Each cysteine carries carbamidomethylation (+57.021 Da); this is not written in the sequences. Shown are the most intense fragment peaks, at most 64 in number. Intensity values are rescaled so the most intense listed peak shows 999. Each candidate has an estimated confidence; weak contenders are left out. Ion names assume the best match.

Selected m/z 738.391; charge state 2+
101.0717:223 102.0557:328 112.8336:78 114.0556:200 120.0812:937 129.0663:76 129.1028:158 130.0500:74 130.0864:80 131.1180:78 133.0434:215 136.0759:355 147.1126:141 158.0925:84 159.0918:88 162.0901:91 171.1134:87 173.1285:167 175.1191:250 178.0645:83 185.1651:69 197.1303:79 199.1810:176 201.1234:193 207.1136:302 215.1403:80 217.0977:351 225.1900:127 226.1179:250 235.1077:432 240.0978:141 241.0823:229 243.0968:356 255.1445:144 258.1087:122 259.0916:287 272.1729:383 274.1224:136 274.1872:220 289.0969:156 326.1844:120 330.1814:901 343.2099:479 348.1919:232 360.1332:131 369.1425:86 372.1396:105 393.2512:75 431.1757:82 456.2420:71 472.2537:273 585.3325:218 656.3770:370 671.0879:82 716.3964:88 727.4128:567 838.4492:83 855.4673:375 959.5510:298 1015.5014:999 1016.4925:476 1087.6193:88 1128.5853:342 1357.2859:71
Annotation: [(175.1191, "y1 +R"), (272.1729, "y2 +P"), (343.2099, "y3 +A"), (472.2537, "y4 +E"), (585.3325, "y5 +L"), (656.3770, "y6 +A"), (727.4128, "y7 +A"), (855.4673, "y8 +Q"), (1015.5014, "y9 +C"), (1128.5853, "y10 +L"), (235.1077, "b2 +FS"), (348.1919, "b3 +L"), (158.0925, "y1-NH3"), (255.1445, "y2-NH3"), (326.1844, "y3-NH3"), (838.4492, "y8-NH3"), (217.0977, "b2-H2O"), (330.1814, "b3-H2O"), (207.1136, "a2"), (173.1285, "SL-CO internal"), (201.1234, "SL internal"), (274.1224, "LC internal"), (289.0969, "CQ internal"), (360.1332, "CQA internal"), (431.1757, "CQAA internal"), (101.0717, "imm(Q)"), (102.0557, "imm(E)"), (120.0812, "imm(F)"), (133.0434, "imm(C(cam))"), (1016.4925, "y9 M+1")]
Possible identities: {"FSLLCQAALEAPR": 0.99}
Mods: only the fixed ones
Calculated monoisotopic mass: 1474.7602 Da
Share of listed intensity explained: 68%
Cleavages seen: 11 of 12
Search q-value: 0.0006
Measured neutral mass: 1474.767 Da
Order taken from the database: F1-S2

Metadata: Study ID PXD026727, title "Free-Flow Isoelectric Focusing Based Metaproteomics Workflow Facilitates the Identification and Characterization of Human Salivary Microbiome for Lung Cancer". A metaproteomics workflow combining differential centrifugation, filtration and free-flow isoelectric focusing (FFIEF) was developed to reduce host interference and enrich low-abundant bacteria in saliva. Pooled saliva microbiome samples from healthy subjects and lung cancer patients were fractionated into 8 FFIEF fractions and compared to characterise lung cancer-associated bacteria and functions. Protein cleavage by trypsin. Instrument: Q Exactive Plus, HCD.